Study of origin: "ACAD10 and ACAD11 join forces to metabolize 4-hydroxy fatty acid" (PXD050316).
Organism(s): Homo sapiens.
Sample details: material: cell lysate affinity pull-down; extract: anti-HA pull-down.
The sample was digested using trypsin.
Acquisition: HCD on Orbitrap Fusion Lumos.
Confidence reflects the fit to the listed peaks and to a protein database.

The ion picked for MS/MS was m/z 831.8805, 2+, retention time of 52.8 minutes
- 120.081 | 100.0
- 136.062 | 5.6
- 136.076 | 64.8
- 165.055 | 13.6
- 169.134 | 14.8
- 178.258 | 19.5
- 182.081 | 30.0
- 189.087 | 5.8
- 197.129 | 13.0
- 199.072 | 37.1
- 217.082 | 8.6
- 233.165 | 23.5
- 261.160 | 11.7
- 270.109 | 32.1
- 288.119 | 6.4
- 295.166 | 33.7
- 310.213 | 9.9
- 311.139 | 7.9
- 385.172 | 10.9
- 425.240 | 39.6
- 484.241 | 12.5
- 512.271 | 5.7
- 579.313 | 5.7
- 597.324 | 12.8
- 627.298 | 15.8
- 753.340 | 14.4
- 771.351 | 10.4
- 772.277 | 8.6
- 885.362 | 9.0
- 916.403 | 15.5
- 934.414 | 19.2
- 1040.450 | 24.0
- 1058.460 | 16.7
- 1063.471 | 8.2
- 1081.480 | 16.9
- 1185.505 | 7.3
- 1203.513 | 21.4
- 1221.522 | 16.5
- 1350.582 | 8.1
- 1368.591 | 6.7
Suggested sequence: DTAPVLDSDGSYFIY (prob. 99%)
Modifications: none; Calculated monoisotopic mass: 1661.7461 Da; Explained intensity: 80%; Bonds covered: 9 of 14; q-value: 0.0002; Stretches of unproven order: D1-T2, D7-S11
Fragment assignments:
- 120.081 | 100.0 <F immonium>
- 136.062 | 5.6 <none>
- 136.076 | 64.8 <Y immonium>
- 165.055 | 13.6 <none>
- 169.134 | 14.8 <int. PV-CO>
- 178.258 | 19.5 <none>
- 182.081 | 30.0 <y1>
- 189.087 | 5.8 <a2>
- 197.129 | 13.0 <int. PV>
- 199.072 | 37.1 <b2-H2O>
- 217.082 | 8.6 <b2>
- 233.165 | 23.5 <int. FI-CO>
- 261.160 | 11.7 <int. FI>
- 270.109 | 32.1 <b3-H2O>
- 288.119 | 6.4 <b3>
- 295.166 | 33.7 <y2>
- 310.213 | 9.9 <int. PVL>
- 311.139 | 7.9 <int. YF>
- 385.172 | 10.9 <b4>
- 425.240 | 39.6 <int. PVLD>
- 484.241 | 12.5 <b5>
- 512.271 | 5.7 <int. PVLDS>
- 579.313 | 5.7 <b6-H2O>
- 597.324 | 12.8 <b6>
- 627.298 | 15.8 <int. PVLDSD>
- 753.340 | 14.4 <none>
- 771.351 | 10.4 <none>
- 772.277 | 8.6 <none>
- 885.362 | 9.0 <none>
- 916.403 | 15.5 <none>
- 934.414 | 19.2 <none>
- 1040.450 | 24.0 <b11-H2O>
- 1058.460 | 16.7 <b11>
- 1063.471 | 8.2 <none>
- 1081.480 | 16.9 <none>
- 1185.505 | 7.3 <none>
- 1203.513 | 21.4 <b12-H2O>
- 1221.522 | 16.5 <b12>
- 1350.582 | 8.1 <b13-H2O>
- 1368.591 | 6.7 <b13>